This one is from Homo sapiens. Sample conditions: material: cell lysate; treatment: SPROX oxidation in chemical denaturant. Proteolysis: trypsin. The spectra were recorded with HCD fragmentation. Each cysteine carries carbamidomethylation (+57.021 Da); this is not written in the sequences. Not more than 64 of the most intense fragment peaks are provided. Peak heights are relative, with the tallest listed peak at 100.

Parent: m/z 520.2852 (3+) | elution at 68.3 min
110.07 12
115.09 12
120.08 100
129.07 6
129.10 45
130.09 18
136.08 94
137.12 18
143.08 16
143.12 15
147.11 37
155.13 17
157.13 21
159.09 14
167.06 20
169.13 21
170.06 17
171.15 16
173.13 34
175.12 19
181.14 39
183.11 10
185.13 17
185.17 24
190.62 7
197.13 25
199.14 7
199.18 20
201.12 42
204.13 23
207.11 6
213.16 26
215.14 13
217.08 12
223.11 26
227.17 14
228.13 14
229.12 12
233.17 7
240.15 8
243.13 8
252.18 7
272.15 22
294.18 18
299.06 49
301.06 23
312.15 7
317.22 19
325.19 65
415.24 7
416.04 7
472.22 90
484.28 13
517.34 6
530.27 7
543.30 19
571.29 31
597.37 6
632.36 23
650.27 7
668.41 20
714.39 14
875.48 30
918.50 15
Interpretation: (+42.01)-LGQMVLSGVDTVLGK - 90%
Modified residues: acetylation on the N-terminus; Formula: C68H119N17O22S; Calculated mass: 1557.8436 Da; Precursor error: -6.3 ppm; Share of listed intensity explained: 25%; Source protein: Perilipin-3 (PLIN3, O60664); Protein positions: 181-195; Protein's organism: Homo sapiens; Precursor neutral mass: 1557.834 Da; Order taken from the database: L1-M4, S7-V9, T11-V12
Assigned peaks:
147.11  y1
204.13  y2
317.22  y3
517.34  y5
632.36  y6
875.48  y9
472.22  b4
571.29  b5
129.10  y1-18
130.09  y1-17
185.13  a2
543.30  a5